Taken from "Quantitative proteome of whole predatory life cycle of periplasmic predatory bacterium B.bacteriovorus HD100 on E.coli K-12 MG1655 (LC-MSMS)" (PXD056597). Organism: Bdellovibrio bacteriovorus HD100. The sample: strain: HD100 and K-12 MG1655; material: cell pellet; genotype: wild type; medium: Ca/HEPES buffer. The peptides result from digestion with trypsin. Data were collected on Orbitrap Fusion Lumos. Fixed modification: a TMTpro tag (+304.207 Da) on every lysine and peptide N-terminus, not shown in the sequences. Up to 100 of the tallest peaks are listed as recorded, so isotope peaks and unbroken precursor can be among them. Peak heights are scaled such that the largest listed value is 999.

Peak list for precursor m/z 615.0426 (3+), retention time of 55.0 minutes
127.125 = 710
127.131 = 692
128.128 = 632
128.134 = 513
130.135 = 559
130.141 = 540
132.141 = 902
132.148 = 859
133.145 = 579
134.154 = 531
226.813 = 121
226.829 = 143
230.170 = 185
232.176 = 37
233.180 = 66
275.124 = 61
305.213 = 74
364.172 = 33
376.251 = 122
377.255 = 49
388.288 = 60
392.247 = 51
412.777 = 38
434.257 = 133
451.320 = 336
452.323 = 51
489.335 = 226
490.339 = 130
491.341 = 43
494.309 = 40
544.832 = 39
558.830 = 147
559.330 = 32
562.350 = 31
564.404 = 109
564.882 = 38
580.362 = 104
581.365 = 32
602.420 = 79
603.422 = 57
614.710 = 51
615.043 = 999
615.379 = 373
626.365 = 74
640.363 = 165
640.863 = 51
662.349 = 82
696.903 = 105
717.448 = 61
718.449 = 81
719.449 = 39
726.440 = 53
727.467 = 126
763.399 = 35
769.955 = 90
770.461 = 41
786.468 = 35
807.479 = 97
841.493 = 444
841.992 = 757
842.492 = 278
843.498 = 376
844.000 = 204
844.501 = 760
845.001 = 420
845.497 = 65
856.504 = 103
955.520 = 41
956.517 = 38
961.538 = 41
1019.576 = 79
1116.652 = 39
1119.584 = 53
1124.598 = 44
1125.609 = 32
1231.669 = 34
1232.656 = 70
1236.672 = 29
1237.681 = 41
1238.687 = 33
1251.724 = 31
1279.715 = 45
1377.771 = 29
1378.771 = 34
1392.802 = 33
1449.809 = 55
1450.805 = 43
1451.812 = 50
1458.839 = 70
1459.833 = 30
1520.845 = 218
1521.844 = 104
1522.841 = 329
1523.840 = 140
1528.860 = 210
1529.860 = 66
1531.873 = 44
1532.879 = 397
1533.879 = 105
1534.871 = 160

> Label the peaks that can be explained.
127.125 -> reporter; 127.131 -> reporter; 128.128 -> reporter; 128.134 -> reporter; 130.135 -> reporter; 130.141 -> reporter; 132.141 -> reporter; 132.148 -> reporter; 133.145 -> reporter; 134.154 -> reporter; 305.213 -> intact tag; 392.247 -> b1; 412.777 -> b2++; 451.320 -> y1; 452.323 -> y1 isotope; 494.309 -> b3++; 558.830 -> b4++; 559.330 -> b4++ isotope; 564.404 -> y2; 615.043 -> precursor+++; 615.379 -> precursor+++ isotope; 640.363 -> b5++; 640.863 -> b5++ isotope; 696.903 -> b6++; 726.440 -> y6++; 727.467 -> y3; 856.504 -> y4; 1019.576 -> y5; 1116.652 -> b4; 1251.724 -> a5; 1279.715 -> b5; 1392.802 -> b6

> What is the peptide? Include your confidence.
SKYEYIK
Assignment confidence: confident, 99%
Runners-up: none